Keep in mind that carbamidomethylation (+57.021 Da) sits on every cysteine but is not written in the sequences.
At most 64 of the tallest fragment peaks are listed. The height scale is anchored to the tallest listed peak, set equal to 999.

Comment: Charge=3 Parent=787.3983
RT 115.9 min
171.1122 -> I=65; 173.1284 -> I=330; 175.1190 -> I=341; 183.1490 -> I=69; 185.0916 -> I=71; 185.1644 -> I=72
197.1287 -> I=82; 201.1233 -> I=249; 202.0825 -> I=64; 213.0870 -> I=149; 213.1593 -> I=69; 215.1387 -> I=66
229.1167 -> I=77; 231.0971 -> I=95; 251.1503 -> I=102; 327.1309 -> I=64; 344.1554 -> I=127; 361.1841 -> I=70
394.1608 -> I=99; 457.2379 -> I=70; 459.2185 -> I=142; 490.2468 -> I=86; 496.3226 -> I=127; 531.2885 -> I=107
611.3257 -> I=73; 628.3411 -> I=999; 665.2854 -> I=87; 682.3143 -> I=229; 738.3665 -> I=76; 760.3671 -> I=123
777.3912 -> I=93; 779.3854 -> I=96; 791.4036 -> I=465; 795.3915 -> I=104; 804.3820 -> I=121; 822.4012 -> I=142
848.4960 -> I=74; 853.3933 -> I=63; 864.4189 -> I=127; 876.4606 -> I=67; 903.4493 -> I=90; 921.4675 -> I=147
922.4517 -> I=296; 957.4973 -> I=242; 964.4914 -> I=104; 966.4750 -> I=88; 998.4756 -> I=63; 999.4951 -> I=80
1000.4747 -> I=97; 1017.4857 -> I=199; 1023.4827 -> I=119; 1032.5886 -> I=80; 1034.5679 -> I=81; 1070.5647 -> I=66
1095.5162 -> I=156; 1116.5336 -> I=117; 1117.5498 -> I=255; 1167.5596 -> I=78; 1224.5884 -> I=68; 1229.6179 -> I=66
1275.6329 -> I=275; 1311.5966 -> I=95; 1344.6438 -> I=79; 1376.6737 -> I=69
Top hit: LPDNQNISYADTYQQLHLVK - 60%
Observed mass: 2359.173 Da
Identified fragments: 496.3226 is y4, 682.3143 is b6, 795.3915 is b7, 1116.5336 is b10, 848.4960 is y7-NH3, 665.2854 is b6-NH3, 777.3912 is b7-H2O, 864.4189 is b8-H2O, 183.1490 is a2

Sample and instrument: The sample analysed here came from Schistosoma mansoni. Experimental condition: material: male head; time: adult, 45 days after mouse infection; sex: male. Digestion: trypsin.